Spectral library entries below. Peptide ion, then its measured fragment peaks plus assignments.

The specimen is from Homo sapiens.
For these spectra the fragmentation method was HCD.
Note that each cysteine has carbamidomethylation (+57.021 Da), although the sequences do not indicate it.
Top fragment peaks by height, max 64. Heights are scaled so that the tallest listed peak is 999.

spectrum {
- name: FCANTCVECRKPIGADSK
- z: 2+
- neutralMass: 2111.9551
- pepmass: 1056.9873
120.081 ... 300 [immonium F]
129.102 ... 139 [y_1-H2O]
147.112 ... 91 [y_1]
165.102 ... 267
217.097 ... 100
234.145 ... 298 [y_2]
280.111 ... 80 [a_2]
288.133 ... 147
291.078 ... 51
308.107 ... 309 [b_2]
349.172 ... 190 [y_3]
379.144 ... 166 [b_3]
420.209 ... 76 [y_4]
454.228 ... 46 [internal PIGAD]
477.231 ... 586 [y_5]
493.185 ... 48 [b_4]
594.231 ... 49 [b_5]
687.367 ... 620 [y_7]
708.367 ... 198
810.886 ... 96 [y_14++]
815.456 ... 90 [y_8]
818.869 ... 50 [b_13++]
824.376 ... 99
867.906 ... 123 [y_15++]
882.898 ... 48 [b_15++]
894.921 ... 86 [y_16-NH3++]
903.444 ... 261 [y_16++]
929.501 ... 80
931.897 ... 91 [b_16-NH3++]
932.387 ... 49
940.418 ... 949 [b_16++]
971.553 ... 90 [y_9]
974.930 ... 78 [b_17-H2O++]
983.448 ... 167 [y_17++]
983.945 ... 285 [b_17++]
992.938 ... 495
1002.966 ... 100
1003.944 ... 48
1011.482 ... 202
1012.966 ... 46
1017.511 ... 84
1021.501 ... 222
1027.951 ... 86
1039.456 ... 96
1047.985 ... 604 [precursor-H2O++]
1048.480 ... 999 [precursor-NH3++]
1058.960 ... 48
1124.611 ... 47
1128.613 ... 184
1131.598 ... 204 [y_10]
1132.579 ... 136
1260.632 ... 188 [y_11]
1299.499 ... 46
1359.677 ... 150
1426.599 ... 408 [b_11]
1428.589 ... 109
1519.708 ... 149 [y_13]
1608.724 ... 50
1620.783 ... 72 [y_14]
1621.758 ... 86
1636.742 ... 210 [b_13]
1637.725 ... 177
1734.810 ... 94 [y_15]
1805.848 ... 77 [y_16]
}
Est. probability: 99%

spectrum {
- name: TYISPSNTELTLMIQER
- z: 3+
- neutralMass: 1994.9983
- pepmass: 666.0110
136.076 ... 74 [immonium Y]
157.098 ... 39 [internal SP-CO]
175.120 ... 126 [y_1]
185.093 ... 52 [internal SP]
187.145 ... 96 [internal LT-CO]
192.102 ... 37
201.124 ... 62 [internal IS]
215.140 ... 63 [internal LT]
217.138 ... 71 [internal LM-CO]
237.124 ... 978 [a_2]
245.133 ... 33 [internal LM]
265.120 ... 580 [b_2]
281.126 ... 31 [internal PSN-H2O]
299.136 ... 67 [internal PSN]
304.163 ... 97 [y_2]
378.205 ... 102 [b_3]
382.174 ... 66
386.169 ... 33 [internal SPSN]
400.184 ... 48 [internal PSNT]
415.196 ... 45 [y_3-NH3]
432.222 ... 298 [y_3]
447.228 ... 35 [b_4-H2O]
465.236 ... 82 [b_4]
487.215 ... 38
488.227 ... 40
511.216 ... 42
528.283 ... 31 [y_4-NH3]
529.226 ... 97 [internal PSNTE]
545.307 ... 656 [y_4]
595.296 ... 32
598.253 ... 43
616.259 ... 53
642.313 ... 60 [internal PSNTEL]
676.348 ... 999 [y_5]
711.336 ... 55
712.319 ... 46
725.350 ... 81
729.343 ... 55
743.363 ... 38
757.391 ... 67 [y_13-H2O++]
757.892 ... 87 [y_13-H2O++ isotope]
763.364 ... 37 [b_7]
766.396 ... 62 [y_13++]
789.432 ... 484 [y_6]
800.907 ... 31 [y_14-H2O++]
801.409 ... 49 [y_14-H2O++ isotope]
809.914 ... 32 [y_14++]
812.381 ... 77
838.433 ... 33
846.407 ... 45 [b_8-H2O]
864.414 ... 32 [b_8]
890.480 ... 610 [y_7]
925.465 ... 66
975.450 ... 44 [b_9-H2O]
976.438 ... 64 [b_9-NH3]
985.560 ... 37 [y_8-H2O]
993.457 ... 100 [b_9]
1003.566 ... 334 [y_8]
1114.590 ... 36 [y_9-H2O]
1132.609 ... 114 [y_9]
1171.577 ... 32
1189.581 ... 78 [b_11-H2O]
1233.651 ... 50 [y_10]
1434.735 ... 38 [y_12]
}
Est. probability: 99%